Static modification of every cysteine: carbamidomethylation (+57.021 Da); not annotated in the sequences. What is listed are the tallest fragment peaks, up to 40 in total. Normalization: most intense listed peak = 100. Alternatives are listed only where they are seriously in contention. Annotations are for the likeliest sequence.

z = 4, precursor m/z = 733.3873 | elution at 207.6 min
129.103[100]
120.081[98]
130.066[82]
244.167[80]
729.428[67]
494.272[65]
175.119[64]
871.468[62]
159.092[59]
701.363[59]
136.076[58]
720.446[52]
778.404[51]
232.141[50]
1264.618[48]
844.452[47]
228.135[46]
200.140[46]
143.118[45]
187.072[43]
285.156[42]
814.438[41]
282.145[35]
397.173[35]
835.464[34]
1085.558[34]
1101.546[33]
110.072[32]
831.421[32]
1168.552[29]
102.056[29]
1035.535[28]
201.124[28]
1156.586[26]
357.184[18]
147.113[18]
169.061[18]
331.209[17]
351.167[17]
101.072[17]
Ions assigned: 147.113 y1 +K, 244.167 y2 +P, 729.428 y6, 844.452 y7 +N[+0.9840], 1101.546 y9 +EQ, 1264.618 y10 +Y, 831.421 y14^2+, 701.363 b6, 814.438 b7 +L, 871.468 b8 +G, 1085.558 b10 +VD, 1156.586 b11 +A, 129.103 y1-H2O, 1035.535 b19-NH3^2+, 285.156 int GLN, 101.072 imm(Q), 102.056 imm(E), 136.076 imm(Y), 159.092 imm(W)
Interpretation: KGSELWLGVDALGLNIYEQN[+0.9840]DRLTPK
Probability: 90%
Other candidates: n/a
Mods: deamidation on N20
Molecular formula: C131H208N34O42
Calculated mass: 2929.5185 Da
Error: +0.5 ppm
Share of listed intensity explained: 49%
Bond coverage: 12 of 25
Source protein: Moesin (MSN, P26038)
Protein positions: 212-237
Organism: Homo sapiens
Precursor neutral mass: 2929.520 Da
Residues the ladder does not order: K1-W6, V9-D10, G13-I16, E18-Q19, D21-T24

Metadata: The sample is from Homo sapiens. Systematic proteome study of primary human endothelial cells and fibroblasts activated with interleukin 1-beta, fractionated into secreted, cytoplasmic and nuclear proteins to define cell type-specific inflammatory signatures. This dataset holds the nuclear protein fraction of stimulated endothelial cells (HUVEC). The sample: strain: HUVEC (primary human umbilical vein endothelial cells); material: endothelial cells; treatment: interleukin 1-beta; extract: nuclear protein fraction; method: label-free DDA, Q Exactive. Digestion was done with trypsin. Frag. method: HCD.